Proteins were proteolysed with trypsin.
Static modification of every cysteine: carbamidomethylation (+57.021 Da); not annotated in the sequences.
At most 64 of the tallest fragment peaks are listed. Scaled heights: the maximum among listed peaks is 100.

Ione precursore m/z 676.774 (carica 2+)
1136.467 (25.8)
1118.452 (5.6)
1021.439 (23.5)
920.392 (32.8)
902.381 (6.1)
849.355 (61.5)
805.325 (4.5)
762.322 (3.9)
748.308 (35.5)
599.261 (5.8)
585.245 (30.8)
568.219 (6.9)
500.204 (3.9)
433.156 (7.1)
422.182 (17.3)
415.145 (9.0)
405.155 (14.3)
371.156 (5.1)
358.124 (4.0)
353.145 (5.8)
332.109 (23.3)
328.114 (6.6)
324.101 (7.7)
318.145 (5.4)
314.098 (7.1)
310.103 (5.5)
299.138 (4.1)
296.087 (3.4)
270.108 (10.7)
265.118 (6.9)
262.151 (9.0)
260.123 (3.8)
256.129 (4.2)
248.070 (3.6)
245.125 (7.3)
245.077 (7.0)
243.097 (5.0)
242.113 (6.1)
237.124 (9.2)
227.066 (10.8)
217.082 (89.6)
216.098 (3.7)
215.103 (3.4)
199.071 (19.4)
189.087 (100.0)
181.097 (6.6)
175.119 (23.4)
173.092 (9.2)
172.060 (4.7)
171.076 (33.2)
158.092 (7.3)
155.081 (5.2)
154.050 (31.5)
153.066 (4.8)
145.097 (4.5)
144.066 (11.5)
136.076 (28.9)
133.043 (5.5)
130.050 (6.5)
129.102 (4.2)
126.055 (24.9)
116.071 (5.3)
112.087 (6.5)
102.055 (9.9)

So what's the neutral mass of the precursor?
The value is 1351.533 Da, the product of (m/z − 1.00728) and 2.

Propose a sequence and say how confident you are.
TDDTGTYYCTR, probability 0.99

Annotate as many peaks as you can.
112.087 [immonium R-NH3], 133.043 [immonium C(cam)], 136.076 [immonium Y], 158.092 [y1-NH3], 175.119 [y1], 189.087 [a2], 199.071 [b2-H2O], 217.082 [b2], 237.124 [TY-CO internal], 242.113 [TGT-H2O internal], 260.123 [TGT internal], 265.118 [TY internal], 314.098 [b3-H2O], 324.101 [YC internal], 332.109 [b3], 415.145 [b4-H2O], 433.156 [b4], 599.261 [y4], 762.322 [y5], 902.381 [y7-H2O], 920.392 [y7], 1021.439 [y8], 1118.452 [y9-H2O], 1136.467 [y9]

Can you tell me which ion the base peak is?
m/z 189.087 corresponds to a2, i.e. the first 2 residues (TD), charge 1+, minus CO.

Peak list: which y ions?
y1, y4, y5, y7, y8 and y9.